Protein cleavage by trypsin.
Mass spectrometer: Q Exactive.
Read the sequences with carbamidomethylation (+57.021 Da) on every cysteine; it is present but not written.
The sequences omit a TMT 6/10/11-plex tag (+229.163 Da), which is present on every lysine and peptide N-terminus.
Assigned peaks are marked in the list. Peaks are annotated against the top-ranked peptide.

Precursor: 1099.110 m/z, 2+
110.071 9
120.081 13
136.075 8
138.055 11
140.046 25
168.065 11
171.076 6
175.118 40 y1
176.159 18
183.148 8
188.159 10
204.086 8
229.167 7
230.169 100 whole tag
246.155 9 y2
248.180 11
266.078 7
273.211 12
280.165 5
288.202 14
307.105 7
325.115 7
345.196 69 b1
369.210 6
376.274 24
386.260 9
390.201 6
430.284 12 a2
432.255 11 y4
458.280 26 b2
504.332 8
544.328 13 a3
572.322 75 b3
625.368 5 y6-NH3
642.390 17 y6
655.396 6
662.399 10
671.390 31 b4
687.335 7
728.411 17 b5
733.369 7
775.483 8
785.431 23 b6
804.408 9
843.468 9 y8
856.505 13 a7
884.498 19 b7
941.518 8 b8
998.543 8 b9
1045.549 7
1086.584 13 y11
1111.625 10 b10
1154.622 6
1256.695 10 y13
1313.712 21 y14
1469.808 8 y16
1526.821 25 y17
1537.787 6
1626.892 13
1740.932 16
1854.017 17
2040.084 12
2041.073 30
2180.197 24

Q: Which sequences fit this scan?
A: DLNVGGVGGISGVSNPISVAR
Assignment confidence: high, 99%

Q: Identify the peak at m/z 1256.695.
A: m/z: 1256.695 | Ion: y13 | Description: the last 13 residues (GISGVSNPISVAR), charge 1+

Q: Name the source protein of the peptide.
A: Uncharacterized protein (NEMVEDRAFT_v1g160405, A7RM62), residues 97 to 117.